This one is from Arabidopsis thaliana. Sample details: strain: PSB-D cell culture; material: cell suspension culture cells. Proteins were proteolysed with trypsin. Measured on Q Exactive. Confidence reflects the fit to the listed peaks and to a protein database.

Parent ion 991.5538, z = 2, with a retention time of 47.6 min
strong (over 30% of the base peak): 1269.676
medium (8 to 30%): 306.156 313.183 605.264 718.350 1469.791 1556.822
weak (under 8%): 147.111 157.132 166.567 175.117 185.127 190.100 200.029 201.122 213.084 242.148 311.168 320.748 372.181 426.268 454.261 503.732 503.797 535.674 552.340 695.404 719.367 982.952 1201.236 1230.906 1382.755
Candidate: ALQISSIPDILLLPSDMR
Estimated confidence: high
Other candidates: n/a
Molecular formula: C88H152N22O27S
Theoretical neutral mass: 1981.0918 Da
Mass error: +0.6 ppm
Bonds covered: 10 of 17
Precursor neutral mass: 1981.093 Da
Peak annotations: 157.132 [a(2)], 175.117 [y(1)], 185.127 [b(2)], 201.122 [int. IS], 213.084 [int. PD], 242.148 [int. LQ], 306.156 [y(2)], 313.183 [b(3)], 426.268 [b(4)], 605.264 [y(5)], 695.404 [b(7)-H2O], 718.350 [y(6)], 1269.676 [y(11)], 1382.755 [y(12)], 1469.791 [y(13)], 1556.822 [y(14)]